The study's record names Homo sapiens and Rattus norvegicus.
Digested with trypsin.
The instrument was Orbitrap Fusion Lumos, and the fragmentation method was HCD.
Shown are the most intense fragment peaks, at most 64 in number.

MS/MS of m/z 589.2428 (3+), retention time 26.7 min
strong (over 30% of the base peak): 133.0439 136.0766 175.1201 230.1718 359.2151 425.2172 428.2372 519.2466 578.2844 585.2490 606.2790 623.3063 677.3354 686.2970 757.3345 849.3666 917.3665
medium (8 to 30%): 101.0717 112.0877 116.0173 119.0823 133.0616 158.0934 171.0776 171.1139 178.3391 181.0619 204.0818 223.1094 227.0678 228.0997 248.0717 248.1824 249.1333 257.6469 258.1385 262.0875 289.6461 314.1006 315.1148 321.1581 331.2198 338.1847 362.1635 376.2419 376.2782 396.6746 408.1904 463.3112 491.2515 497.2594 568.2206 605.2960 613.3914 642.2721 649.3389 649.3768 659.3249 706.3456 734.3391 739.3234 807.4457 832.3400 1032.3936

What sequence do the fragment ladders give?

Taking the precursor at m/z 589.2428 with its charge of 3+, we get a neutral mass of 1764.707 Da.

y ladder as read from the C-terminus, with water plus a proton (19.018) as the base:
y1 175.1201: +156.1023 = R
y2 338.1847: +163.0646 = Y
y3 425.2172: +87.0325 = S
y4 585.2490: +160.0318 = C(+57.02)
y5 686.2970: +101.0480 = T
y6 757.3345: +71.0375 = A
y7 917.3665: +160.0320 = C(+57.02)
y8 1032.3936: +115.0271 = D
Remainder from the last y ion to MH+: 733.32 = unidentified residues

Beginning at a proton (1.007), read the b ions from the N-terminus:
b1 359.2151: +358.2078 = E with the terminal +229.16
b2 519.2466: +160.0315 = C(+57.02)
b3 606.2790: +87.0324 = S
b4 734.3391: +128.0601 = Q
b5 849.3666: +115.0275 = D

The matching sequence is (+229.16)-EC(+57.02)SQDC(+57.02)ATC(+57.02)SYR, which has a calculated mass of 1764.707 Da.

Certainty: secure
Fragment matches: 175.1201 [y1 +R]; 338.1847 [y2 +Y]; 425.2172 [y3 +S]; 585.2490 [y4 +C(+57.02)]; 686.2970 [y5 +T]; 757.3345 [y6 +A]; 917.3665 [y7 +C(+57.02)]; 1032.3936 [y8 +D]; 359.2151 [b1 +(+229.16)-E]; 519.2466 [b2 +C(+57.02)]; 606.2790 [b3 +S]; 734.3391 [b4 +Q]; 849.3666 [b5 +D]; 158.0934 [y1-NH3]; 321.1581 [y2-NH3]; 408.1904 [y3-NH3]; 568.2206 [y4-NH3]; 739.3234 [y6-H2O]; 832.3400 [b5-NH3]; 331.2198 [a1]; 491.2515 [a2]; 578.2844 [a3]; 706.3456 [a4]; 248.0717 [internal-C(+57.02)S]; 262.0875 [internal-TC(+57.02)]; 101.0717 [immonium Q]; 112.0877 [immonium R-NH3]; 133.0439 [immonium C(cam)]; 136.0766 [immonium Y]; 230.1718 [whole tag]